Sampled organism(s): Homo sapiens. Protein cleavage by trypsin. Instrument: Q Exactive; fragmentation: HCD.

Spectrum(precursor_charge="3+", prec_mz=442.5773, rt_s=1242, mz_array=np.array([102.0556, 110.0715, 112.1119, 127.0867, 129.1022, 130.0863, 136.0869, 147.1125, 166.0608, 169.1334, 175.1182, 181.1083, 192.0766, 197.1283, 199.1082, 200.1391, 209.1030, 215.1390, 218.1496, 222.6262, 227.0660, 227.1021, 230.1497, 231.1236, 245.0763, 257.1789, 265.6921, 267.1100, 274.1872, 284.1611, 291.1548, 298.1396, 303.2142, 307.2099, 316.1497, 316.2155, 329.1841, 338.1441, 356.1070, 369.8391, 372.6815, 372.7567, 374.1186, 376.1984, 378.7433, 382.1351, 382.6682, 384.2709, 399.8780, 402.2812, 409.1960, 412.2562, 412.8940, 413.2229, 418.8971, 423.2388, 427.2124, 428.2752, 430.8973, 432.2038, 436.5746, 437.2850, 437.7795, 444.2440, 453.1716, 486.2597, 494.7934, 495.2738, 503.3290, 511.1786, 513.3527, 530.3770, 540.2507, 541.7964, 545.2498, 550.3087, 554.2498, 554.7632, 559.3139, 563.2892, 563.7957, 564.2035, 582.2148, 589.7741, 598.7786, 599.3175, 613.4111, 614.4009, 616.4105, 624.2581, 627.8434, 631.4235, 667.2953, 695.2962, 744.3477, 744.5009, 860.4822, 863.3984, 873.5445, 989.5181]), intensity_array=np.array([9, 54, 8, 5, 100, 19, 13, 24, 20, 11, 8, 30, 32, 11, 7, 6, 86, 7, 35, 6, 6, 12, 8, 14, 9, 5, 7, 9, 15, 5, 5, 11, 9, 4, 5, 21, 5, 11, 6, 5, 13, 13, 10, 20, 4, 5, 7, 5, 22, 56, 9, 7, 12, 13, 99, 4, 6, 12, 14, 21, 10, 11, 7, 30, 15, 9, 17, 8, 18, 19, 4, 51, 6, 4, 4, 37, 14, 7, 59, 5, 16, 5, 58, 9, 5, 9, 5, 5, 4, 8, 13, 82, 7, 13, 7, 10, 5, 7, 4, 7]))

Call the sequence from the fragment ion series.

Precursor record: m/z 442.5773 | charge 3+ | neutral mass 1324.710 Da.

From a start of water plus a proton (19.018), the y ions read from the C-terminal end:
y1 147.1125: +128.0947 = K
y2 303.2142: +156.1017 = R
y3 402.2812: +99.0670 = V
y4 530.3770: +128.0958 = K
y5 631.4235: +101.0465 = T
y6 744.5009: +113.0774 = L/I
y7 873.5445: +129.0436 = E
Step from the final y ion to the whole peptide (MH+): 452.17 = an unread stretch

Take a proton (1.007) as the start and read the b series from the N-terminus:
b2 209.1030: +208.0957 = perhaps A + H (order unknown)
b3 338.1441: +129.0411 = E
b4 453.1716: +115.0275 = tentatively D
b5 582.2148: +129.0432 = E
b6 695.2962: +113.0814 = L/I

Result: [208.0957]E[115.0275]ELTKVRK, incomplete where a mass is shown. Leu and Ile weigh the same, so both are written L.

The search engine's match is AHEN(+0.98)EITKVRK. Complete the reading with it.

208.0957: AH, 208.096 by calculation
115.0275: N(+0.98), 115.027 by calculation
Total: 1324.710 Da calculated, 1324.710 Da from the precursor.

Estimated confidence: near certain, 99%
Ion assignments:
* 147.1125 = y1
* 303.2142 = y2
* 402.2812 = y3
* 530.3770 = y4
* 265.6921 = y4++
* 631.4235 = y5
* 316.2155 = y5++
* 744.5009 = y6
* 372.7567 = y6++
* 873.5445 = y7
* 494.7934 = y8++
* 559.3139 = y9++
* 627.8434 = y10++
* 418.8971 = y10+++
* 209.1030 = b2
* 338.1441 = b3
* 453.1716 = b4
* 582.2148 = b5
* 695.2962 = b6
* 129.1022 = y1-H2O
* 130.0863 = y1-NH3
* 384.2709 = y3-H2O
* 513.3527 = y4-NH3
* 257.1789 = y4-NH3++
* 613.4111 = y5-H2O
* 614.4009 = y5-NH3
* 307.2099 = y5-H2O++
* 428.2752 = y7-H2O++
* 550.3087 = y9-H2O++
* 564.2035 = b5-H2O
* 181.1083 = a2
* 436.5746 = p-H2O+++
* 197.1283 = int. IT-H2O
* 215.1390 = int. IT
* 227.0660 = int. EN(+0.98)-H2O
* 230.1497 = int. TK
* 245.0763 = int. EN(+0.98)
* 267.1100 = int. HE
* 356.1070 = int. EN(+0.98)E-H2O
* 374.1186 = int. EN(+0.98)E
* 382.1351 = int. HEN(+0.98)
* 511.1786 = int. HEN(+0.98)E
* 102.0556 = imm. E
* 110.0715 = imm. H